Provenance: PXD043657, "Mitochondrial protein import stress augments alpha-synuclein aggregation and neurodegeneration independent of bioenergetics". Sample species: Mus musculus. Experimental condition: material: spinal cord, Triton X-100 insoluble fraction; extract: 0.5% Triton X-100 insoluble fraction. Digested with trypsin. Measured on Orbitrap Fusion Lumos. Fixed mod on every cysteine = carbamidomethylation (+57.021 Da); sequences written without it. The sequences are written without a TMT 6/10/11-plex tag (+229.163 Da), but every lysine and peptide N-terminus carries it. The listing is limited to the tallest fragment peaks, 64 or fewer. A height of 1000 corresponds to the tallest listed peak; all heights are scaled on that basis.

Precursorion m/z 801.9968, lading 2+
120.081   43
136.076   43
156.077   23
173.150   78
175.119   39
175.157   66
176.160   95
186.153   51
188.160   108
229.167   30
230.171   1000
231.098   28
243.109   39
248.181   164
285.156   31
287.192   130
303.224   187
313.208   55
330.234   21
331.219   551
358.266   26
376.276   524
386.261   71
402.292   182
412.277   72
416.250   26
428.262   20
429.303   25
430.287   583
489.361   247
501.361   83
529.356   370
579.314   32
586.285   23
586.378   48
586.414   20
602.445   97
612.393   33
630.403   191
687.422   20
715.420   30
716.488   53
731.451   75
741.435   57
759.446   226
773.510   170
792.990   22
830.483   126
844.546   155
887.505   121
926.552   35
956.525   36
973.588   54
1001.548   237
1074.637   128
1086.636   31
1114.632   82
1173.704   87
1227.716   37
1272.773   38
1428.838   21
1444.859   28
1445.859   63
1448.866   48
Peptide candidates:
* TVVTEAGNLLK: secure
Theoretical neutral mass: 1601.9758 Da; Matched intensity: 80%; Organism: Mus musculus; Order taken from the database: none
Explained peaks: 230.171 cleaved tag, 231.098 int(TE), 243.109 int(AGN), 285.156 int(GNL), 303.224 a1, 331.219 b1, 358.266 y1-H2O, 376.276 y1, 402.292 a2, 412.277 b2-H2O, 430.287 b2, 489.361 y2, 501.361 a3, 529.356 b3, 602.445 y3, 612.393 b4-H2O, 630.403 b4, 716.488 y4, 731.451 a5, 741.435 b5-H2O, 759.446 b5, 773.510 y5, 792.990 parent-H2O++, 830.483 b6, 844.546 y6, 887.505 b7, 973.588 y7, 1001.548 b8, 1074.637 y8, 1086.636 a9, 1114.632 b9, 1173.704 y9, 1227.716 b10, 1272.773 y10